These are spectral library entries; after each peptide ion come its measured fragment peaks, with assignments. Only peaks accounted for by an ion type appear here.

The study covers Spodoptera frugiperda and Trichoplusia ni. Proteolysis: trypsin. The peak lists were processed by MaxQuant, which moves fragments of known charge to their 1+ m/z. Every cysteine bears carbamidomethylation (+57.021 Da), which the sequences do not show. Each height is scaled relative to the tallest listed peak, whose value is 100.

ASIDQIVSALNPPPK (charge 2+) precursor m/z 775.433
(129.1025 5) = y1-H2O, (131.0817 3) = a2, (147.1129 5) = y1, (159.0766 8) = b2, (173.1286 5) = int SI-CO, (183.1131 3) = int SI-H2O, (187.1078 4) = int VS, (195.1129 5) = int PP
(201.1234 8) = int SI, (214.1549 3) = int QI-CO, (226.1547 4) = y2-H2O, (229.1183 7) = int ID, (242.1497 3) = int QI, (244.0930 19) = int DQ, (244.1655 13) = y2, (254.1500 13) = b3-H2O
(272.1599 4) = b3, (316.1505 5) = int SID, (323.2086 3) = y3-H2O, (341.2190 30) = y3, (357.1769 16) = int IDQ, (369.1745 3) = b4-H2O, (386.2046 3) = int SALN, (387.1865 8) = b4
(420.2627 4) = y4-H2O, (438.2718 100) = y4, (497.2345 5) = b5-H2O, (498.2228 3) = b5-NH3, (515.2464 5) = b5, (535.2886 9) = y5-NH3, (552.3138 10) = y5, (610.3233 3) = b6-H2O
(628.3278 3) = b6, (665.3987 5) = y6, (736.4348 6) = y7, (823.4670 23) = y8, (922.5353 29) = y9, (1035.6207 8) = y10
Match confidence: almost certain

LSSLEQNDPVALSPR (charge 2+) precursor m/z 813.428
(169.1336 3) = int PV-CO, (173.1285 15) = a2, (175.1190 13) = y1, (183.1129 7) = b2-H2O, (197.1283 3) = int PV, (201.1234 14) = b2, (215.1388 3) = int LE-CO, (225.1234 3) = int LE-H2O
(240.0978 5) = int EQ-H2O, (243.1340 7) = int LE, (255.1452 5) = y2-NH3, (258.1085 5) = int EQ, (270.1449 35) = b3-H2O, (272.1719 22) = y2, (288.1554 8) = b3, (312.1541 4) = int DPV
(330.1669 3) = int SLE, (358.1359 3) = int QND, (359.2036 37) = y3, (383.2298 4) = b4-H2O, (417.1982 5) = int SSLE, (472.2879 10) = y4, (543.3254 18) = y5, (642.3921 3) = y6
(739.4457 100) = y7, (854.4729 12) = y8, (951.4911 2) = y9-NH3, (968.5156 20) = y9, (1078.5659 4) = y10-H2O, (1079.5490 9) = y10-NH3, (1096.5747 25) = y10, (1207.6122 3) = y11-H2O
(1208.5978 4) = y11-NH3, (1225.6166 21) = y11, (1338.6993 3) = y12, (1425.7285 3) = y13
Match confidence: almost certain

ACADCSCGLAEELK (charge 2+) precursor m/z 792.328
(129.1024 39) = y1-H2O, (130.0863 16) = y1-NH3, (133.0431 26) = Imm-C(cam), (147.1127 28) = y1, (204.0801 53) = a2, (232.0750 100) = b2, (260.1967 32) = y2, (303.1128 18) = b3
(330.1324 17) = int AEE, (347.1013 30) = int CAD, (371.2291 20) = y3-H2O, (389.2385 15) = y3, (518.2821 22) = y4, (589.3200 36) = y5, (759.4235 29) = y7, (919.4547 20) = y8
(1006.4880 19) = y9, (1166.5175 23) = y10, (1281.5461 25) = y11, (1352.5830 16) = y12
Match confidence: almost certain

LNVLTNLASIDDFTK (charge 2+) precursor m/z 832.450
(120.0809 13) = Imm-F, (129.1024 10) = y1-H2O, (130.0862 6) = y1-NH3, (147.1128 9) = y1, (173.1286 15) = int SI-CO, (183.1135 9) = int SI-H2O, (185.1651 4) = int VL-CO, (186.1237 7) = int NV-CO
(197.1285 9) = int LT-H2O, (200.1393 8) = a2, (201.1233 11) = int SI, (211.1081 11) = b2-NH3, (213.1594 4) = int VL, (214.1186 7) = int NV, (215.1389 6) = int LT, (216.0978 6) = int TN
(228.1342 100) = b2, (248.1605 10) = y2, (311.1717 3) = int LTN-H2O, (327.2022 39) = b3, (329.1814 10) = int LTN, (377.2190 7) = y3-H2O, (395.2264 19) = y3, (510.2543 13) = y4
(625.2809 14) = y5, (738.3657 7) = y6, (751.4334 3) = b7-NH3, (825.3974 15) = y7, (896.4366 25) = y8, (1009.5180 8) = y9, (1123.5623 10) = y10, (1224.6097 18) = y11
(1337.6974 9) = y12
Match confidence: almost certain

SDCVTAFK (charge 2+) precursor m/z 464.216
(120.0811 22) = Imm-F, (129.1025 100) = y1-H2O, (130.0865 26) = y1-NH3, (133.0432 28) = Imm-C(cam), (147.1129 42) = y1, (175.0716 20) = a2, (203.0663 16) = b2, (294.1819 22) = y2
(365.2190 11) = y3, (466.2654 26) = y4, (565.3361 9) = y5, (725.3646 10) = y6
Match confidence: almost certain